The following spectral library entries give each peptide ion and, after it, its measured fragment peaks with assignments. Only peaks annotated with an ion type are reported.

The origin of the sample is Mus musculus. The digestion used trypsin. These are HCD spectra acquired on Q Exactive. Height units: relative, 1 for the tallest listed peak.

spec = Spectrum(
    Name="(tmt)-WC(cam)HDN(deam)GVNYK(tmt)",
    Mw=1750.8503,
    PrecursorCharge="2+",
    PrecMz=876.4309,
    mz=[110.071, 136.075, 230.170, 376.275, 388.254, 416.248, 539.338, 548.283, 576.280, 653.381, 713.336, 809.470, 828.364, 924.497, 943.390],
    intensity=[0.165, 0.083, 1.000, 0.402, 0.084, 0.141, 0.094, 0.048, 0.108, 0.104, 0.048, 0.332, 0.181, 0.139, 0.235],
    assignment=["immonium H", "immonium Y", "tag ion", "y1", "a1", "b1", "y2", "a2", "b2", "y3", "b3", "y5", "b4", "y6", "b5"]
)
ID confidence: 0.99

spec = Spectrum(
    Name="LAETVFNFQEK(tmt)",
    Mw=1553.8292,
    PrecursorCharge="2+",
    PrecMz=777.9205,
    mz=[101.071, 102.055, 120.081, 157.133, 173.128, 183.112, 185.128, 201.087, 201.123, 213.087, 230.170, 231.097, 262.118, 284.123, 302.134, 314.170, 376.275, 397.207, 415.217, 487.307, 505.317, 616.349, 633.375, 780.442, 894.486, 1041.555],
    intensity=[0.085, 0.097, 0.454, 0.331, 0.137, 0.092, 0.539, 0.106, 0.122, 0.286, 1.000, 0.094, 0.176, 0.304, 0.138, 0.127, 0.710, 0.204, 0.069, 0.076, 0.389, 0.094, 0.340, 0.221, 0.186, 0.179],
    assignment=["immonium Q", "immonium E", "immonium F", "a2", "internal-TV-CO", "internal-TV-H2O", "b2", "internal-AE", "internal-TV", "internal-ET-H2O", "tag ion", "internal-ET", "internal-FN", "internal-AET-H2O", "internal-AET", "b3", "y1", "b4-H2O", "b4", "y2-H2O", "y2", "y3-NH3", "y3", "y4", "y5", "y6"]
)
ID confidence: 0.99